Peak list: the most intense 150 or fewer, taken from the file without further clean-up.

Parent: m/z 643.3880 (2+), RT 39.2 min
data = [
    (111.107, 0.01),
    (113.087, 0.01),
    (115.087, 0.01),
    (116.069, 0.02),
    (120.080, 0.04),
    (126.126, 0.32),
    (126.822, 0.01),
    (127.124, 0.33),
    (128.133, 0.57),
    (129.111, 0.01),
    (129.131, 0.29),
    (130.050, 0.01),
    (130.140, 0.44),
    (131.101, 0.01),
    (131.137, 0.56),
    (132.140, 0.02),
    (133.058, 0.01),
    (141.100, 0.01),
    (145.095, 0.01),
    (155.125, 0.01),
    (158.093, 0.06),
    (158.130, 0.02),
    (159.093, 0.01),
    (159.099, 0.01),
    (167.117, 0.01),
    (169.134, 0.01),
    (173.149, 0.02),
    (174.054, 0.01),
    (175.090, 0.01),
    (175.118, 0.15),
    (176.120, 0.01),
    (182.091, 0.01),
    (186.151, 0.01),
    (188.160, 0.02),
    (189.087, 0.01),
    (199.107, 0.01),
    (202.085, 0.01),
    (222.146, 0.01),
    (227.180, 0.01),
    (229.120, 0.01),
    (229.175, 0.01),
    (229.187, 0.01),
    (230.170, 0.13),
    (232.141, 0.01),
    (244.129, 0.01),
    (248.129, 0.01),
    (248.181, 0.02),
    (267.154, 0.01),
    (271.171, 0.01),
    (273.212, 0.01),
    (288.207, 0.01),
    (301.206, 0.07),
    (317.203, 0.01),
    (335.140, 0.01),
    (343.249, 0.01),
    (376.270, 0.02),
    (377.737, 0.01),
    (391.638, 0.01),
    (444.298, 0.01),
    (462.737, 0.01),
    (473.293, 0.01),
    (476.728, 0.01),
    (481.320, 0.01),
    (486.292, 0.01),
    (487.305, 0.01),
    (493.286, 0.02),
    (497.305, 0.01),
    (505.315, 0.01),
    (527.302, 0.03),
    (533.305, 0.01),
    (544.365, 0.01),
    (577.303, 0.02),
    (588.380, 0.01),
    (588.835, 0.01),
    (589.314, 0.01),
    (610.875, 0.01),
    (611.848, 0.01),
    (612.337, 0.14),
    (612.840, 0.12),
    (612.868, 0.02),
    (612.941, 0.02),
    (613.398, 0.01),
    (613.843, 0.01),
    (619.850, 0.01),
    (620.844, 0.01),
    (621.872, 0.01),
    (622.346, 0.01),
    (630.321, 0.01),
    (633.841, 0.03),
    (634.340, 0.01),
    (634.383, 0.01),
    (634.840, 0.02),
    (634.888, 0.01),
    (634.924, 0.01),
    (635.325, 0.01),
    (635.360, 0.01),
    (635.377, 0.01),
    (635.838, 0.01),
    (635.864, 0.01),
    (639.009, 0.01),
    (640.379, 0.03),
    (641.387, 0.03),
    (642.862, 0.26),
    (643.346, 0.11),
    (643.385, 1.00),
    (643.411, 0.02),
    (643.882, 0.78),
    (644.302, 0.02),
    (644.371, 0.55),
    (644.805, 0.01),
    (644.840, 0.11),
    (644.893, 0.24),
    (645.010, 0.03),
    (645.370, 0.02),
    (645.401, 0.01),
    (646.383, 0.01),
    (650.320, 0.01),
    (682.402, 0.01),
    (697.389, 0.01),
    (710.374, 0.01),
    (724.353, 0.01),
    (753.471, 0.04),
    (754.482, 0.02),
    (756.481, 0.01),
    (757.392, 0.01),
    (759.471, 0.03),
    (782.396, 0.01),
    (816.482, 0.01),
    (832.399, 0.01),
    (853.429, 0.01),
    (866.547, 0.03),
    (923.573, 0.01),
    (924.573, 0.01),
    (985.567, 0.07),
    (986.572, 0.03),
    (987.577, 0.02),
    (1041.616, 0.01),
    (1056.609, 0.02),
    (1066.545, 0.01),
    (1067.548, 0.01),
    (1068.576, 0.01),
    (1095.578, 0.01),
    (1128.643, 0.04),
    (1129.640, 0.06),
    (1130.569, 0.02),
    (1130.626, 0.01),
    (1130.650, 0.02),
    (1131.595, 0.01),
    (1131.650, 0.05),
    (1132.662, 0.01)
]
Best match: [TMT6plex]-APELLLGSTR (99%)
Elemental formula: C54[13C]4H101N14[15N]O17 | Calculated mass: 1284.7604 Da | Cleavages seen: 7 of 9
Fragment ions:
- reporter ion, 126.13
- reporter ion, 127.12
- reporter ion, 128.13
- imm(R), 129.11
- reporter ion, 129.13
- reporter ion, 130.14
- reporter ion, 131.14
- reporter ion iso1, 132.14
- y1-NH3, 158.09
- y1, 175.12
- y1 iso1, 176.12
- intact tag, 230.17
- y5++, 267.15
- a1, 273.21
- b1, 301.21
- y9++, 493.29
- b3, 527.30
- y5, 533.31
- p-H2O++, 634.38
- p-H2O++ iso1, 634.89
- b4, 640.38
- p++, 643.39
- p++ iso1, 643.88
- y6, 646.38
- b5, 753.47
- y7, 759.47
- b6, 866.55
- b7, 923.57
- b7 iso1, 924.57
- y9, 985.57
- y9 iso1, 986.57
- y9 iso2, 987.58

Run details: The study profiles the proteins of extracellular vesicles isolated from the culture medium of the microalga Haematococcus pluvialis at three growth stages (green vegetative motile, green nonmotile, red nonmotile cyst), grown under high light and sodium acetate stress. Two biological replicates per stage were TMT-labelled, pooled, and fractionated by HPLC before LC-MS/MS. Sample conditions: organism: Haematococcus pluvialis; material: extracellular vesicles from culture medium; treatment: high light (350 µmol/m2/s) and sodium acetate (45 mM) stress; extract: exosome protein extraction kit, tryptic peptides; method: TMT labelling, HPLC fractionation, LC-MS/MS. Protease: trypsin.